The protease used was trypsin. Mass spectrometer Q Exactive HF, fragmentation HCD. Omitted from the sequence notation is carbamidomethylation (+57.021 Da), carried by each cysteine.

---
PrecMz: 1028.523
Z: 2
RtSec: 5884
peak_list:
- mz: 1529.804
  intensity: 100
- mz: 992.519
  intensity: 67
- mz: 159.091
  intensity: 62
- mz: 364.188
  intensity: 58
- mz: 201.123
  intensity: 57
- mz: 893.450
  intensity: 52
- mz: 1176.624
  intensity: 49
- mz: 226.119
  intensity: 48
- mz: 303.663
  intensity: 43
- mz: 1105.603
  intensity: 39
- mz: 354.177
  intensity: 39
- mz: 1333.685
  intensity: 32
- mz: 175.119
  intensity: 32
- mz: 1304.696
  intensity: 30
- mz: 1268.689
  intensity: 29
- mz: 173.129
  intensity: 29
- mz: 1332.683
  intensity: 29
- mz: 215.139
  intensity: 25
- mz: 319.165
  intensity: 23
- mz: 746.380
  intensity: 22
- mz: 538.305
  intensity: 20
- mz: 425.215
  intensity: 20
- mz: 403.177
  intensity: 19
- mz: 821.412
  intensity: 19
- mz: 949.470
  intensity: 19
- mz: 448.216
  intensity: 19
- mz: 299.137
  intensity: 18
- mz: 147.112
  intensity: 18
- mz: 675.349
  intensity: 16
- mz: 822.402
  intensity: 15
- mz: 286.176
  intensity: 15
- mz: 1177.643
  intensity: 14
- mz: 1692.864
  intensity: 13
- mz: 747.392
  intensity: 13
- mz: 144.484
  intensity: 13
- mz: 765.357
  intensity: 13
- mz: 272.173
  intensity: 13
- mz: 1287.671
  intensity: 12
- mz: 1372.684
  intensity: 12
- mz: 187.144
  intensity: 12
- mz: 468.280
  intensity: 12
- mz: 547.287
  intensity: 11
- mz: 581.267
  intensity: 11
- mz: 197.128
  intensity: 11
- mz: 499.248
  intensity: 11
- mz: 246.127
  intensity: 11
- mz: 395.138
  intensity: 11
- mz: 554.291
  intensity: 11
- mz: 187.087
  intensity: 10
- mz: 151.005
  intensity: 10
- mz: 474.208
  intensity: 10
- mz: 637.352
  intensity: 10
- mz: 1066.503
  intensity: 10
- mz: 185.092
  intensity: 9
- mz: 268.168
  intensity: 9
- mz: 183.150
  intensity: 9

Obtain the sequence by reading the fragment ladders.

The precursor at m/z 1028.523, charge 2+, has a neutral mass of 2055.031 Da.

y series, C-terminal end first, starting from the mass of water plus a proton (19.018):
y1 175.119: +156.101 = R
y? 448.216: +273.097 = a gap (could be C(+57.02) + L/I, or S + W, in either order)
y? 547.287: +99.071 = V
y? 675.349: +128.062 = Q
y? 746.380: +71.031 = A
y? 893.450: +147.070 = F
y? 992.519: +99.069 = V
y? 1105.603: +113.084 = L/I
y? 1176.624: +71.021 = A
y? 1304.696: +128.072 = Q
y? 1529.804: +225.108 = a gap (could be P + Q, in either order)
y? 1692.864: +163.060 = Y
Between the last y ion and the whole peptide (MH+): 363.17 = an unresolved gap

b series (read from the N-terminus; start 1.007, a proton):
b2 201.123: +200.116 = a gap (could be L/I + S, or T + V, in either order)
b3 364.188: +163.065 = Y

The steps fix [gap 200.116]YY[gap 225.108]QALVFAQV[gap 273.097]R, where a mass stands for residues that they leave open. Read L as L or I.

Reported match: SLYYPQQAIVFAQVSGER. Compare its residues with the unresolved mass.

200.116 = SL (calculated 200.116)
225.108 = PQ (calculated 225.111)
273.097 = SGE (calculated 273.096)
The whole peptide comes to 2055.043 Da, against 2055.031 measured.

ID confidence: 99%
Annotated peaks: a2 (173.129); y1 (175.119); b2 (201.123); internal-PQ (226.119); internal-PQQ (354.177); b3 (364.188); internal-PQQA (425.215); y4 (448.216); y5 (547.287); y6 (675.349); y7 (746.380); y8 (893.450); y9 (992.519); y10 (1105.603); y11 (1176.624); y12-NH3 (1287.671); y12 (1304.696); y14 (1529.804); y15 (1692.864)